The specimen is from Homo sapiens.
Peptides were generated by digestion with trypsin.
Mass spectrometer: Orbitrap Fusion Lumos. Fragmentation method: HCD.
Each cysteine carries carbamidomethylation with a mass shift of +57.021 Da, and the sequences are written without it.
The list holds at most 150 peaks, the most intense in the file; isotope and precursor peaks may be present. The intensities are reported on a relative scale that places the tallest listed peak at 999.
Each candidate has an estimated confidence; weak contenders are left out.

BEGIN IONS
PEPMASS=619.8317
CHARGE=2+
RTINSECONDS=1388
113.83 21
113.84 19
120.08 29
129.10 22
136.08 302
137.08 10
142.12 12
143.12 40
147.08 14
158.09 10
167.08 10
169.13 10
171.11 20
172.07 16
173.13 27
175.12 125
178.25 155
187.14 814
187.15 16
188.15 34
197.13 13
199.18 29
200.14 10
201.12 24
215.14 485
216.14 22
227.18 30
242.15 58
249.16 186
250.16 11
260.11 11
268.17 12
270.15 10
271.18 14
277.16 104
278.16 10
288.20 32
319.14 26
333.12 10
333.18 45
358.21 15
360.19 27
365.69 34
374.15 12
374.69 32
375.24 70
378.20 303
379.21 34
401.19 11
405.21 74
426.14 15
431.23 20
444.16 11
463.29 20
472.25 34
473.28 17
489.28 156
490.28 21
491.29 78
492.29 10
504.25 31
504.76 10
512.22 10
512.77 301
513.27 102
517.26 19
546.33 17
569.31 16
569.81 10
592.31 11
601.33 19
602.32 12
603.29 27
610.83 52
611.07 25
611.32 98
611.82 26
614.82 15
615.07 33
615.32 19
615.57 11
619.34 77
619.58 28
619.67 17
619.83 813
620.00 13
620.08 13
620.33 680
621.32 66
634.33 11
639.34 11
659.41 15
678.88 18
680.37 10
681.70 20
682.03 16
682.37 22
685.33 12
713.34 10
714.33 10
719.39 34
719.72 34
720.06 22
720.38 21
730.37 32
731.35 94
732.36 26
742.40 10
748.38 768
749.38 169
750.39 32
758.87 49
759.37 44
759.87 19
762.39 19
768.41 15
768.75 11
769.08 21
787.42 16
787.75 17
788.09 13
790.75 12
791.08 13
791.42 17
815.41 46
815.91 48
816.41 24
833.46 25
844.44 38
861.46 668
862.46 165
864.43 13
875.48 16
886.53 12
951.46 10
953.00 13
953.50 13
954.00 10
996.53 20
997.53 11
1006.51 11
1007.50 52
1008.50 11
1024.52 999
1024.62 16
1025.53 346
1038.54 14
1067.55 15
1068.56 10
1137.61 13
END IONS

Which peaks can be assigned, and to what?
136.08 Imm-Y; 137.08 Imm-Y iso1; 158.09 y1-NH3; 173.13 int. SL-CO; 175.12 y1; 187.14 a2; 188.15 a2 iso1; 197.13 b2-H2O; 201.12 int. SL; 215.14 b2; 216.14 b2 iso1; 242.15 int. LQ; 249.16 int. LY-CO; 250.16 int. LY-CO iso1; 260.11 int. QM; 271.18 y2-NH3; 277.16 int. LY; 278.16 int. LY iso1; 288.20 y2; 333.12 int. MNS; 358.21 y3-NH3; 360.19 b3-H2O; 365.69 y6-H2O 2+; 374.15 int. QMN; 374.69 y6 2+; 375.24 y3; 378.20 b3; 379.21 b3 iso1; 405.21 int. YLQ; 431.23 y7 2+; 463.29 a4; 472.25 y4-NH3; 473.28 b4-H2O; 489.28 y4; 490.28 y4 iso1; 491.29 b4; 492.29 b4 iso1; 504.25 y8-NH3 2+; 504.76 y8-NH3 2+ iso1; 512.77 y8 2+; 513.27 y8 2+ iso1; 569.31 y9 2+; 569.81 y9 2+ iso1; 601.33 b5-H2O; 602.32 b5-NH3; 603.29 y5-NH3; 610.83 precursor-H2O 2+; 611.32 precursor-NH3 2+; 611.82 precursor-NH3 2+ iso1; 619.83 precursor 2+; 730.37 y6-H2O; 731.35 y6-NH3; 732.36 y6-NH3 iso1; 748.38 y6; 749.38 y6 iso1; 750.39 y6 iso2; 844.44 y7-NH3; 861.46 y7; 862.46 y7 iso1; 864.43 b7; 951.46 b8; 1006.51 y8-H2O; 1007.50 y8-NH3; 1008.50 y8-NH3 iso1; 1024.52 y8; 1025.53 y8 iso1; 1137.61 y9

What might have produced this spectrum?
TLYLQMNSLR
Confidence: 99%

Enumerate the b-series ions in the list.
b2, b3, b4, b7 and b8.

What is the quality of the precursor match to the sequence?
0.0 ppm, based on a calculated m/z of 619.8317.

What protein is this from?
Immunoglobulin heavy variable 3-30-5 (IGHV3-30-5, P0DP03), residues 97 to 106; it is shared, with other genes numbering 6.